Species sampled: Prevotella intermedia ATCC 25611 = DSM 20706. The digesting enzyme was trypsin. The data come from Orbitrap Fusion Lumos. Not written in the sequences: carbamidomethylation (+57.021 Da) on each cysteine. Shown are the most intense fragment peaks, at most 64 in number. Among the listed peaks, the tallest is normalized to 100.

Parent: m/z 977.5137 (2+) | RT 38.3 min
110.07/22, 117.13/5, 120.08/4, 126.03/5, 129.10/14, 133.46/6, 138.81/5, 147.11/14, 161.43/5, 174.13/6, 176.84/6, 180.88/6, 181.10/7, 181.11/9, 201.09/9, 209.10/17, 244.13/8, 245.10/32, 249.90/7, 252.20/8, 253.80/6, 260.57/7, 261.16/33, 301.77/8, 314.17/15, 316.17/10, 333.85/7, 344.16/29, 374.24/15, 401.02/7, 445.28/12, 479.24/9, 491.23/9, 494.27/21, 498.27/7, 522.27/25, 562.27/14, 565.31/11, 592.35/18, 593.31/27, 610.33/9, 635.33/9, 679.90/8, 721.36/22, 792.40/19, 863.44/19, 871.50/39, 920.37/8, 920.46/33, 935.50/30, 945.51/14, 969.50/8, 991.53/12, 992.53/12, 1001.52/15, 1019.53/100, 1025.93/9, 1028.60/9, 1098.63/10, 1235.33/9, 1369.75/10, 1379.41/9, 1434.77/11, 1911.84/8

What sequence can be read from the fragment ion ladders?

For precursor m/z 977.5137 and charge 2+: neutral mass 1953.013 Da.

y series, read from the C-terminus, starting from water plus a proton (19.018):
y1 147.11: +128.09 = K
y2 261.16: +114.05 = N
y3 374.24: +113.08 = L/I
y4 445.28: +71.04 = A
y5 592.35: +147.07 = F
y? 935.50: +343.15 = an unassigned stretch
Whole peptide (MH+) minus the last y ion: 1018.52 = an unassigned stretch

b series | from N-terminus | start H+ (1.007):
b2 201.09: +200.08 = a gap (could be A + E, in either order)
b3 314.17: +113.08 = L/I
b5 522.27: +208.10 = a gap (could be A + H, in either order)
b6 593.31: +71.04 = A
b7 721.36: +128.05 = Q
b8 792.40: +71.04 = A
b9 863.44: +71.04 = A
b10 920.46: +57.02 = G
b11 1019.53: +99.07 = V

Together the steps give <200.08>L<208.10>AQAAGV<343.15>FALNK, with each open stretch written as its mass. L = Leu or Ile.

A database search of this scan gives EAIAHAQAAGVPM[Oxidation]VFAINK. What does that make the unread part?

EA accounts for the 200.08 gap (calc. 200.080).
AH accounts for the 208.10 gap (calc. 208.096).
PM[Oxidation]V accounts for the 343.15 gap (calc. 343.157).
Calculated mass 1953.014 Da; observed 1953.013 Da.

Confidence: confident
Identified fragments: 1019.53 = b11, 871.50 = y8-CH4SO, 261.16 = y2, 920.46 = b10, 245.10 = PM[Oxidation] internal, 935.50 = y8, 344.16 = VPM[Oxidation] internal, 593.31 = b6, 522.27 = b5, 721.36 = b7, 110.07 = H immonium, 494.27 = a5, 792.40 = b8, 863.44 = b9, 592.35 = y5, 209.10 = AH internal, 314.17 = b3, 374.24 = y3, 1001.52 = b11-H2O, 129.10 = y1-H2O, 945.51 = p-CH4SO++, 147.11 = y1, 562.27 = PM[Oxidation]VFA internal, 992.53 = a11 iso1, 445.28 = y4, 991.53 = a11, 565.31 = a6, 1098.63 = y11-CH4SO, 201.09 = b2, 181.11 = AH-CO internal, 491.23 = PM[Oxidation]VF internal, 244.13 = y2-NH3, 120.08 = F immonium